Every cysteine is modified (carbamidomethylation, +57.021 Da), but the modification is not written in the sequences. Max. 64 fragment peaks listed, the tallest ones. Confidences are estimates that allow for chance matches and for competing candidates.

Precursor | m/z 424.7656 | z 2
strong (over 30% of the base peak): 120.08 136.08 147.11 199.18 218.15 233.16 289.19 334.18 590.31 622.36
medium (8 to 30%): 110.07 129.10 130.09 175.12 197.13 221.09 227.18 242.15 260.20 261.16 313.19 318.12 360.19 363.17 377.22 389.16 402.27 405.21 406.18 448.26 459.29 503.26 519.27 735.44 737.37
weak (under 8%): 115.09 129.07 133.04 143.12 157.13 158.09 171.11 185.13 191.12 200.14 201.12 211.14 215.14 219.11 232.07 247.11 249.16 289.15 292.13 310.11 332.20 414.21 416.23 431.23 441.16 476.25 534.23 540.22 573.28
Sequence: LLYGLAAK [99%]
Mass error: -0.1 ppm
Intensity explained: 47%
Backbone bonds with an ion: 7 of 7
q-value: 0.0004
Precursor neutral mass: 847.517 Da
Matched peaks: 147.11: y1, 218.15: y2, 289.19: y3, 402.27: y4, 459.29: y5, 622.36: y6, 735.44: y7, 227.18: b2, 129.10: y1-H2O, 130.09: y1-NH3, 200.14: y2-H2O, 201.12: y2-NH3, 199.18: a2, 242.15: int GLA, 313.19: int GLAA, 334.18: int LYG, 405.21: int YGLA, 136.08: imm. Y

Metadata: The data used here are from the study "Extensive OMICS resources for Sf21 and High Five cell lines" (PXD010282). The study's record names Spodoptera frugiperda and Trichoplusia ni. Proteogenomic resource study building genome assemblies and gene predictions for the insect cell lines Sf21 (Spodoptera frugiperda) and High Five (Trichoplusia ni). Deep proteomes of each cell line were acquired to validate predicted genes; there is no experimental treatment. Sample conditions: strain: Sf21; material: cells; extract: tryptic peptides, high pH reversed-phase prefractionated; method: MaxQuant Andromeda peak list, HCD FTMS. Protease used: trypsin. Charge deconvolution was applied to those fragments whose charge was readable.